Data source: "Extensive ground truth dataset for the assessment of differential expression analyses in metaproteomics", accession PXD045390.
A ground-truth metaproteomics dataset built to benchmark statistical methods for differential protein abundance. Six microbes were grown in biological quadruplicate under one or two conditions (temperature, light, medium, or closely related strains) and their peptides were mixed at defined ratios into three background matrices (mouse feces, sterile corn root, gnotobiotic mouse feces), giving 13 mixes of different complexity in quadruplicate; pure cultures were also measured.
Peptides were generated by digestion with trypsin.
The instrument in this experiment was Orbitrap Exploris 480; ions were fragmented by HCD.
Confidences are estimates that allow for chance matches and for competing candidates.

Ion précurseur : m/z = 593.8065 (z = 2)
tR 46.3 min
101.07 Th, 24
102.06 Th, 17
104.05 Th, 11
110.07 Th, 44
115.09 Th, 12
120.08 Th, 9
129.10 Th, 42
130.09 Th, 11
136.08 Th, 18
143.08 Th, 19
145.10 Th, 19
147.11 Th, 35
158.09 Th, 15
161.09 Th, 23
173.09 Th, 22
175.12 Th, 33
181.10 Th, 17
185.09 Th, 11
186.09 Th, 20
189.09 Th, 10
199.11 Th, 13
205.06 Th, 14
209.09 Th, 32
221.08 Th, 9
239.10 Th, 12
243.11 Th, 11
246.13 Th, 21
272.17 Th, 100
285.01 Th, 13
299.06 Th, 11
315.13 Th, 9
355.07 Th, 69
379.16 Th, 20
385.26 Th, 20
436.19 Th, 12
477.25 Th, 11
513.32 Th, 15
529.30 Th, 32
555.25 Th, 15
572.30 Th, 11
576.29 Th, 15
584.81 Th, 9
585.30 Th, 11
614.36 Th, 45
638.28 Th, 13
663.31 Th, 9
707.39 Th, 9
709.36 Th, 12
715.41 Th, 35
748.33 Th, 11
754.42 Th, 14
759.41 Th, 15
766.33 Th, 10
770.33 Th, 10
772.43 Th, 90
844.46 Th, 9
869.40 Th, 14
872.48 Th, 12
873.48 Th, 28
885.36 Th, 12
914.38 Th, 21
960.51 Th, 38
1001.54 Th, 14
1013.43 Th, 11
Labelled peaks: 175.12 (y1) | 272.17 (y2) | 385.26 (y3) | 513.32 (y4) | 614.36 (y5) | 715.41 (y6) | 772.43 (y7) | 873.48 (y8) | 960.51 (y9) | 158.09 (y1-NH3) | 754.42 (y7-H2O) | 209.09 (b2-H2O) | 555.25 (b6-H2O) | 102.06 (a1) | 199.11 (a2) | 584.81 (precursor-H2O^2) | 585.30 (precursor-NH3^2) | 101.07 (imm. Q)
Peptide: EPSTGTTQIPR
Posterior probability: 0.99
Modifications: none | Monoisotopic mass: 1185.5990 Da | Share of listed intensity explained: 42% | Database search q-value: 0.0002 | Residues the ladder does not order: E1-P2